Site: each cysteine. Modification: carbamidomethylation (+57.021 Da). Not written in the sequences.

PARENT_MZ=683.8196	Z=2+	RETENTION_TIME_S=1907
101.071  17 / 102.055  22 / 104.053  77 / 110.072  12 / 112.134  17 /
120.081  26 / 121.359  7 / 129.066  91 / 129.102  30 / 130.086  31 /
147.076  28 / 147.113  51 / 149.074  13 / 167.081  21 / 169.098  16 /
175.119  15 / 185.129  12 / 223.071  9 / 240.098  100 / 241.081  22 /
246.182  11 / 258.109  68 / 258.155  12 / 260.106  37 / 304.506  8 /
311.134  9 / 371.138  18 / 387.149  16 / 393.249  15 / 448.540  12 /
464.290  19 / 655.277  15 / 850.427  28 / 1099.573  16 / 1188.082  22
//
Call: EQMQEEQAFVK [secure]
Chemical formula: C58H91N15O21S
Calculated mass: 1365.6235 Da
Error: +0.9 ppm
Share of listed intensity explained: 64%
Bond coverage: 6 of 10
From protein: Uncharacterized protein (TPE_2325, S6A917)
Position in protein: 126-136
Neutral mass: 1365.625 Da
Residues whose order the peaks leave open: E1-Q2, M3-Q4, E5-Q7
Fragment assignments:
- 101.071: imm Q
- 102.055: a_1
- 104.053: imm M
- 120.081: imm F
- 129.102: y_1-H2O
- 130.086: y_1-NH3
- 147.113: y_1
- 240.098: b_2-H2O
- 241.081: b_2-NH3
- 246.182: y_2
- 258.109: b_2
- 260.106: int(QM)
- 371.138: b_3-H2O
- 387.149: int(QEE)
- 393.249: y_3
- 464.290: y_4
- 850.427: y_7

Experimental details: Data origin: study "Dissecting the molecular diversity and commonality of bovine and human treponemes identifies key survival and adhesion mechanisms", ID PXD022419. The sample was digested using trypsin. Tandem mass spectra were obtained on Q Exactive.